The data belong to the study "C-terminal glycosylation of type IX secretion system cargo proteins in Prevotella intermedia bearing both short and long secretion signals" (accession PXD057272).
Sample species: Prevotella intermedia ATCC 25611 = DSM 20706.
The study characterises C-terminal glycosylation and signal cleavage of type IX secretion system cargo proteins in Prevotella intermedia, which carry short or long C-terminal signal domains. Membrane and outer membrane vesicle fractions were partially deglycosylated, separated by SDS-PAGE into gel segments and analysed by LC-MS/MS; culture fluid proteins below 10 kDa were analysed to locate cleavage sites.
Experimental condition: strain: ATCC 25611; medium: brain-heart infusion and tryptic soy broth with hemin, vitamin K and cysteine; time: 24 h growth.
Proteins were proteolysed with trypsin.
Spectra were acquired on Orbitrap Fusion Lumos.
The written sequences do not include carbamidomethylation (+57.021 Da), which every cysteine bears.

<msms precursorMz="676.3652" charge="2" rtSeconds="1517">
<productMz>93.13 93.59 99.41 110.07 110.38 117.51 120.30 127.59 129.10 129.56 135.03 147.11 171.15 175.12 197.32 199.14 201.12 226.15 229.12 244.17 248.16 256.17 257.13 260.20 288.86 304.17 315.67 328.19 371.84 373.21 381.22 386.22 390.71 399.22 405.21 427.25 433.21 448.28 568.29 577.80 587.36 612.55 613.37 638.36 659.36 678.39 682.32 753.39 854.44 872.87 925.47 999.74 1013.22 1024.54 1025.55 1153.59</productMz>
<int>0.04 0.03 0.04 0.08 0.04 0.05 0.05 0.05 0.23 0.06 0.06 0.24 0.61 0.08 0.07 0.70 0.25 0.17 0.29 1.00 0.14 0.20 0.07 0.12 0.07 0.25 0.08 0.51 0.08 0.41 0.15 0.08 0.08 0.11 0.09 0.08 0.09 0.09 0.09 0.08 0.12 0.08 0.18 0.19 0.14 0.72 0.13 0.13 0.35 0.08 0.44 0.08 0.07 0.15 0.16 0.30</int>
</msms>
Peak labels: 110.07 imm. H; 129.10 y1-18; 147.11 y1; 171.15 a2; 199.14 b2; 201.12 int SI; 226.15 y2-18; 229.12 int VE; 244.17 y2; 328.19 b3; 381.22 y3; 399.22 int VEVA; 427.25 b4; 568.29 y11-18^2+; 638.36 y6; 753.39 y7; 854.44 y8; 925.47 y9; 1024.54 y10; 1025.55 y10 M+1; 1153.59 y11
Possible identities:
  VVEVATDGSIHPK - 99%
Mods: none | Molecular formula: C59H98N16O20 | Calculated monoisotopic mass: 1350.7143 Da | Mass error: +1.1 ppm | Matched intensity: 60% | Cleavages seen: 9 of 12 | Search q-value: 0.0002 | Measured neutral mass: 1350.716 Da | Termini: one end was not made by the enzyme | Order taken from the database: G8-I10